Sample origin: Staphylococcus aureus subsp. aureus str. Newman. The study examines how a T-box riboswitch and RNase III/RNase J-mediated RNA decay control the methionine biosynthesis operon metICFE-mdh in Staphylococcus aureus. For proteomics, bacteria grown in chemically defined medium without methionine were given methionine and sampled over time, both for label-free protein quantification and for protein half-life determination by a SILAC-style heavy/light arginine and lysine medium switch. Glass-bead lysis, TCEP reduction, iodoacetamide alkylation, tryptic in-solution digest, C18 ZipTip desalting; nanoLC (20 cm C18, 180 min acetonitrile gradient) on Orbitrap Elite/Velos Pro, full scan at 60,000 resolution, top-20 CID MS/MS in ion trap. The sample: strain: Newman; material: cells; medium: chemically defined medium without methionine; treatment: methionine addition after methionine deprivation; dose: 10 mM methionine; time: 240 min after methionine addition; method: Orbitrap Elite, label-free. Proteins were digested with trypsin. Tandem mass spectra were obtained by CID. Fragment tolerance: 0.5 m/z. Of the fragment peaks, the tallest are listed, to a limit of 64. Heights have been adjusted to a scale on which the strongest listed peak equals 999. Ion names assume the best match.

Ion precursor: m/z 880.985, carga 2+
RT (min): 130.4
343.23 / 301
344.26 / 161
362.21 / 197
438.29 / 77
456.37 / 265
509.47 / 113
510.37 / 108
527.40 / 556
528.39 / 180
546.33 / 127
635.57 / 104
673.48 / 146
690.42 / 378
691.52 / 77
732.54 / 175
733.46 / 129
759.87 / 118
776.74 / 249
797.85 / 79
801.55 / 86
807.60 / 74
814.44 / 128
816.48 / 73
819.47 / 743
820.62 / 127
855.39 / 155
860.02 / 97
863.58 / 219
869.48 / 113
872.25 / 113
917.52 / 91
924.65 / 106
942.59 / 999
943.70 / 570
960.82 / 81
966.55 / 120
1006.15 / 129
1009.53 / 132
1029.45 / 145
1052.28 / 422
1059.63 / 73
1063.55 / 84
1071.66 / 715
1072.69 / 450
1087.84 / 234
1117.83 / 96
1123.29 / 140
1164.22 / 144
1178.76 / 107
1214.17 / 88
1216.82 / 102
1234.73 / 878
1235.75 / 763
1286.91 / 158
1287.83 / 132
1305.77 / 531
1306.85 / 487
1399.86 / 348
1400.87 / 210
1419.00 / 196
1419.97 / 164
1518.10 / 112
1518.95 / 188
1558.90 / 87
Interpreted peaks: 343.23 b3, 362.21 y4, 438.29 b4-H2O, 456.37 b4, 509.47 b5-H2O, 527.40 b5, 546.33 y6, 673.48 b6-NH3, 690.42 b6, 691.52 b6 isotope, 732.54 y7, 801.55 b7-H2O, 819.47 b7, 820.62 b7 isotope, 872.25 prec-H2O^2+, 924.65 y9-H2O, 942.59 y9, 943.70 y9 isotope, 1071.66 y10, 1072.69 y10 isotope, 1234.73 y11, 1235.75 y11 isotope, 1305.77 y12, 1306.85 y12 isotope, 1399.86 b12
Peptide: [Carbamidomethyl]-SVVIAYEPIWAIGTGK
Reliability: fair, 65%